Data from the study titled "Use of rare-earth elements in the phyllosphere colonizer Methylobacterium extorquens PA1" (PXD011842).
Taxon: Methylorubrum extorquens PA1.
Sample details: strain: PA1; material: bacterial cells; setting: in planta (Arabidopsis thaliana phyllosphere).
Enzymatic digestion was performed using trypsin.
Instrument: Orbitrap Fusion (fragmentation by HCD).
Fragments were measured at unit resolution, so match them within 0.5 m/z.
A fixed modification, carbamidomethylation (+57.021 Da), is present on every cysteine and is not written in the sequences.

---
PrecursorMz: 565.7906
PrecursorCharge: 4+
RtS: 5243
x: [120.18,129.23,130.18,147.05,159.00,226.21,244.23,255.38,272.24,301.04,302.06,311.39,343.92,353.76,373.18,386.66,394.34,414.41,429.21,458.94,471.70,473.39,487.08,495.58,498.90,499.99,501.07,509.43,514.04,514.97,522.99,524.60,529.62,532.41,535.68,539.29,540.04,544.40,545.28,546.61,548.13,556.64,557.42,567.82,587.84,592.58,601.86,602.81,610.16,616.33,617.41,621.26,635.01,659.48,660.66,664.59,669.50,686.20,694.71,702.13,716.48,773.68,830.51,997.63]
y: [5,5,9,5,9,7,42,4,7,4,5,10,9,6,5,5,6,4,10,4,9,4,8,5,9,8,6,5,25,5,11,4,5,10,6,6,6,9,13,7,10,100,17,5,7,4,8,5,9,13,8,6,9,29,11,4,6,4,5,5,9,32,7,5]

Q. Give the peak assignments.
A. y_1-NH3 = 130.18; y_1 = 147.05; imm W = 159.00; y_2-H2O = 226.21; y_2 = 244.23; b_4 = 532.41; y_4 = 545.28; b_10^2 = 601.86; y_5 = 616.33; b_16^3 = 635.01; b_11^2 = 659.48; b_13^2 = 773.68; y_7 = 830.51

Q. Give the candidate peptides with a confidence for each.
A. FRLDGDKWIADLDVAWDPK (prob. 99%)

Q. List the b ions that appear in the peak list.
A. b4, b10, b11, b13 and b16.

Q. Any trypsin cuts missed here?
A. Missed after R2 and K7; count 2.

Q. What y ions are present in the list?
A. y1, y2, y4, y5 and y7.

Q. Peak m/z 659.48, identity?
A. For m/z 659.48, the assignment is b_11^2: the first 11 residues (FRLDGDKWIAD), charge 2+.